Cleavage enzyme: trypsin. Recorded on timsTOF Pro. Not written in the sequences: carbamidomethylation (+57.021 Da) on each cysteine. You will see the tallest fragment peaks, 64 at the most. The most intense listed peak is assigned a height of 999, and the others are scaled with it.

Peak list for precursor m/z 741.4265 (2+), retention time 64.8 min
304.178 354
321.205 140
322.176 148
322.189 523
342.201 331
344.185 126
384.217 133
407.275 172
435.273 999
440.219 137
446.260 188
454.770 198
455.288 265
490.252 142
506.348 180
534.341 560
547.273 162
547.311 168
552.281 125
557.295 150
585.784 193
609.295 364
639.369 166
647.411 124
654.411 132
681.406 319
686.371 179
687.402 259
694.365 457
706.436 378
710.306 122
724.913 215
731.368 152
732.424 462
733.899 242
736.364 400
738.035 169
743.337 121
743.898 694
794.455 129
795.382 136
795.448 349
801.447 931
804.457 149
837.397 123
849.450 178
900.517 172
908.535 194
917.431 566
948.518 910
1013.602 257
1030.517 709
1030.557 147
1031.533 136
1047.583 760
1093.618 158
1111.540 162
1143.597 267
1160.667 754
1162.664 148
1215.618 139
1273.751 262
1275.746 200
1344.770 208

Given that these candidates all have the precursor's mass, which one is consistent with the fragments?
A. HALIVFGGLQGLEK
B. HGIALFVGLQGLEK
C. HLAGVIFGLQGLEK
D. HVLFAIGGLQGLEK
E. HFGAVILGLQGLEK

Result: A, HALIVFGGLQGLEK. Matched b and y ions per candidate: 17 for A, 9 for B, 10 for C, 10 for D and 8 for E.

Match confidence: 99%
Ion assignments: {"304.178": "b3-H2O", "322.189": "b3", "407.275": "a4", "435.273": "b4", "446.260": "y4", "454.770": "b9++", "506.348": "a5", "534.341": "b5", "547.311": "b11++", "557.295": "y5-NH3", "681.406": "b6", "687.402": "y6", "732.424": "precursor-H2O++", "795.448": "b8", "801.447": "y8", "908.535": "b9", "948.518": "y9", "1030.557": "y10-NH3", "1047.583": "y10", "1093.618": "b11", "1160.667": "y11", "1273.751": "y12", "1344.770": "y13"}